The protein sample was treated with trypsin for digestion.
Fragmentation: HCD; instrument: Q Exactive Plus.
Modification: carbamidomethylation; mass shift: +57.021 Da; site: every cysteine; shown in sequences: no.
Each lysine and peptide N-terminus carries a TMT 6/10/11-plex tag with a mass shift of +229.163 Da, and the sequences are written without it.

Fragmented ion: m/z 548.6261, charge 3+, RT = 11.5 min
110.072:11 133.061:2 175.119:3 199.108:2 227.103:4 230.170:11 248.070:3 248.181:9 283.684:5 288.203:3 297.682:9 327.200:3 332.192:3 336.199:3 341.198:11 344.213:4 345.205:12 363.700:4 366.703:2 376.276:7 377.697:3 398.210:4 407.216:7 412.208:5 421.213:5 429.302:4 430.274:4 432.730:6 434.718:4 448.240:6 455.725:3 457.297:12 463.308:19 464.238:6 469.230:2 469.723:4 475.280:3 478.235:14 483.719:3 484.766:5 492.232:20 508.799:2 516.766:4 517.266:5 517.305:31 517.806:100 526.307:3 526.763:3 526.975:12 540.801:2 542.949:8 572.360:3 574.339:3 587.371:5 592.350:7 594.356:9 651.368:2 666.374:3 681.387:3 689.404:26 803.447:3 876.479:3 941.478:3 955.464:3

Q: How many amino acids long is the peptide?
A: Residue count: 10.

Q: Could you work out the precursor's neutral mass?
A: The calculation (m/z − 1.00728) × 3 returns 1642.856 Da.

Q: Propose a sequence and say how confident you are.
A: NIHSCNPESK
Match probability: 99%

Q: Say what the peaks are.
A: 376.276 [y1]; 463.308 [y2]; 592.350 [y3]; 689.404 [y4]; 345.205 [y4 2+]; 803.447 [y5]; 344.213 [b1]; 457.297 [b2]; 594.356 [b3]; 297.682 [b3 2+]; 681.387 [b4]; 341.198 [b4 2+]; 421.213 [b5 2+]; 955.464 [b6]; 478.235 [b6 2+]; 526.763 [b7 2+]; 574.339 [y3-H2O]; 336.199 [y4-H2O 2+]; 332.192 [b4-H2O 2+]; 412.208 [b5-H2O 2+]; 469.230 [b6-H2O 2+]; 469.723 [b6-NH3 2+]; 429.302 [a2]; 542.949 [precursor-NH3 3+]; 110.072 [H immonium]; 230.170 [intact tag]